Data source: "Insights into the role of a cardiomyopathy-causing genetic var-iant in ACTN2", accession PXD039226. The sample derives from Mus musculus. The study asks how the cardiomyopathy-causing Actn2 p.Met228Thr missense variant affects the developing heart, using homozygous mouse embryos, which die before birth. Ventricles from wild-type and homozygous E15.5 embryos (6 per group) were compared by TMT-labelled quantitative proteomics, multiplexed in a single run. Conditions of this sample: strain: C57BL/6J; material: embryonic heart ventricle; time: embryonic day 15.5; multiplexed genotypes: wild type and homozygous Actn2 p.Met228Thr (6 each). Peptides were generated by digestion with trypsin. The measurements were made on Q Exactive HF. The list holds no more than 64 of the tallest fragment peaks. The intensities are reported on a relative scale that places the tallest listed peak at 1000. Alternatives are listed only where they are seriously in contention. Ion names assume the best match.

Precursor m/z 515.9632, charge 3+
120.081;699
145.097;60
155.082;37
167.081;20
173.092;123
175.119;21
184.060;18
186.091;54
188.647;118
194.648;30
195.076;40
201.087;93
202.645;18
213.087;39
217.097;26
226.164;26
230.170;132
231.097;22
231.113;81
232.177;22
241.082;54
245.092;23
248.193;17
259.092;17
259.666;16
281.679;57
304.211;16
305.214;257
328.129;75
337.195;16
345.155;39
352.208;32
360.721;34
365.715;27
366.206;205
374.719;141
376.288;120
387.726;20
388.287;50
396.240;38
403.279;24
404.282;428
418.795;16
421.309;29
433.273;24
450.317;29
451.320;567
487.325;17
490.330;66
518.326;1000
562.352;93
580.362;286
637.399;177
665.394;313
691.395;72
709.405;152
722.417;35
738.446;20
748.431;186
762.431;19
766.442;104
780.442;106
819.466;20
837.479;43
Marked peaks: 451.32 y1 +K(tmtpro) | 226.16 y1++ | 580.36 y2 +E | 709.41 y3 +E | 780.44 y4 +A | 404.28 b1 +(tmtpro)-V | 518.33 b2 +N | 665.39 b3 +F | 766.44 b4 +T | 837.48 b5 +A | 562.35 y2-H2O | 281.68 y2-H2O++ | 691.40 y3-H2O | 762.43 y4-H2O | 748.43 b4-H2O | 819.47 b5-H2O | 376.29 a1 | 490.33 a2 | 637.40 a3 | 738.45 a4 | 145.10 internal TA-CO | 155.08 internal TA-H2O | 173.09 internal TA | 201.09 internal AE | 231.10 internal EE-CO | 241.08 internal EE-H2O | 259.09 internal EE | 120.08 imm. F | 305.21 cleaved tag
Interpretation: (tmtpro)-VNFTAEEK(tmtpro) [secure]
Formula: C57[13C]14H114N12[15N]4O21; Calculated monoisotopic mass: 1544.8696 Da; Protein's organism: Mus musculus